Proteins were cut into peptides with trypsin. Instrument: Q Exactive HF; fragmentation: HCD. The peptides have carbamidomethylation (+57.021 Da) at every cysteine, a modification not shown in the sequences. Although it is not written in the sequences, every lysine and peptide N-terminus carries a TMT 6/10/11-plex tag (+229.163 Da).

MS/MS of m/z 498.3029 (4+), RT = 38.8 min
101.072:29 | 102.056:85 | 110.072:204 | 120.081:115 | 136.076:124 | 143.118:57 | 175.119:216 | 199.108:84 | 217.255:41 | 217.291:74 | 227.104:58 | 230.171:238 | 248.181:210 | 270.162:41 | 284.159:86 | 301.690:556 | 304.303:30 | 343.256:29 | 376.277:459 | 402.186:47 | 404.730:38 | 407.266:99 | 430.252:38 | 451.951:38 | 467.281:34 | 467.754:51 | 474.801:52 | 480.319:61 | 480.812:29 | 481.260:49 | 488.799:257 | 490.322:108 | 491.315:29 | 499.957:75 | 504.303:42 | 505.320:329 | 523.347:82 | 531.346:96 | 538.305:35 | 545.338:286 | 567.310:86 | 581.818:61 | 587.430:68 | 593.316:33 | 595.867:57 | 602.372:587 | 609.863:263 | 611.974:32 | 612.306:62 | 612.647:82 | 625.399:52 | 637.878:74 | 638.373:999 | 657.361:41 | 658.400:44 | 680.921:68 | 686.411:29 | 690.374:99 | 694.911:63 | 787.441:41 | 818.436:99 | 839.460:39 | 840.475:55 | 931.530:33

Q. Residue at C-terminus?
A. That is lysine (K).

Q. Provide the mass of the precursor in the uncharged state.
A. Applying (m/z − 1.00728) × 4 yields 1989.182 Da.

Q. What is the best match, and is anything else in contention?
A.
#1 KPEYLEGLPEK | 99%

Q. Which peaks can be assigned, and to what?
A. 638.37 = b7(2+); 602.37 = y3; 301.69 = y3(2+); 376.28 = y1; 505.32 = y2; 545.34 = b5(2+); 609.86 = b6(2+); 488.80 = b4(2+); 230.17 = tag ion; 136.08 = imm(Y); 407.27 = b3(2+); 102.06 = imm(E); 199.11 = int PE-28; 587.43 = b1; 694.91 = b8(2+); 227.10 = int PE

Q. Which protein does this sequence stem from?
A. Glutathione S-transferase Mu 2 (Gstm2, P08010), residues 124 to 134 (other genes whose proteins hold it: 1).